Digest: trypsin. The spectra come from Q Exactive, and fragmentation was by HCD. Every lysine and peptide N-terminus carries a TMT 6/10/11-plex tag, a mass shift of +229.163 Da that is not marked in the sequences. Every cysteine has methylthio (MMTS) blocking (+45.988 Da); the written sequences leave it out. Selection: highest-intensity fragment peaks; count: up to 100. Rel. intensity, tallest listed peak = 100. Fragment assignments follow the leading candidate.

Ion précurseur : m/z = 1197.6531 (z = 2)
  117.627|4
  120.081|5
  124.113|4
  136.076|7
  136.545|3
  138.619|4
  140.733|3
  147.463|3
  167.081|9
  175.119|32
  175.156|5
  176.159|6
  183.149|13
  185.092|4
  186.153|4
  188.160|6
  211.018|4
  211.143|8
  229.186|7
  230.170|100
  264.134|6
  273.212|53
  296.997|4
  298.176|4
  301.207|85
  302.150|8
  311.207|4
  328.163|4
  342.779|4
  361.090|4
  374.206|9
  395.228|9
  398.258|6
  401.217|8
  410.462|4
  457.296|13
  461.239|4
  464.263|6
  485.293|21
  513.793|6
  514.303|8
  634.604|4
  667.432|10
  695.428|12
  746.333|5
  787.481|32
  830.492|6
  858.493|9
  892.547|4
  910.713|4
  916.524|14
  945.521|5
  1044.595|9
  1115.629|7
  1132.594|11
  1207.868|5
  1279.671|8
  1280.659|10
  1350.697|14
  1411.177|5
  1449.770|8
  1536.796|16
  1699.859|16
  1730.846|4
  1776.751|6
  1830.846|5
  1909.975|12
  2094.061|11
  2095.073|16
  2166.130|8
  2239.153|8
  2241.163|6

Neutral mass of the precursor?
That works out to 2393.292 Da: (m/z − 1.00728) × 2.

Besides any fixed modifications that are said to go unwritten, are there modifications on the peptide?
The answer is no.

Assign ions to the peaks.
ion	m/z
y1 +R	175.119
y7	787.481
y8 +E	916.524
y10 +SE	1132.594
y11 +F	1279.671
y12 +A	1350.697
y13 +V	1449.770
y14 +S	1536.796
y15 +Y	1699.859
y17 +PL	1909.975
y19 +PS	2094.061
b1 +A	301.207
b2 +P	398.258
b3 +S	485.293
b5 +PL	695.428
b6 +Y	858.493
b7 +S	945.521
b8 +V	1044.595
b9 +A	1115.629
a1	273.212
a3	457.296
a5	667.432
a6	830.492
int. PS-18	167.081
int. PL-28	183.149
int. PS	185.092
int. PL	211.143
int. SPL	298.176
int. PFG	302.150
int. PLY	374.206
int. PSPL	395.228
int. PFGV	401.217
int. SPLY	461.239
int. PFGVI	514.303
imm. F	120.081
imm. Y	136.076
intact tag	230.170
y19 13C	2095.073

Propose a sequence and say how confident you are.
1. APSPLYSVAFSEEPFGVIVR (99%)

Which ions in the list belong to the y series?
y1, y7, y8, y10, y11, y12, y13, y14, y15, y17 and y19.

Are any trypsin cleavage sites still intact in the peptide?
Missed sites: 0.

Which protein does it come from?
P-type domain-containing protein (A0A5F9CNX5), residues 196 to 215.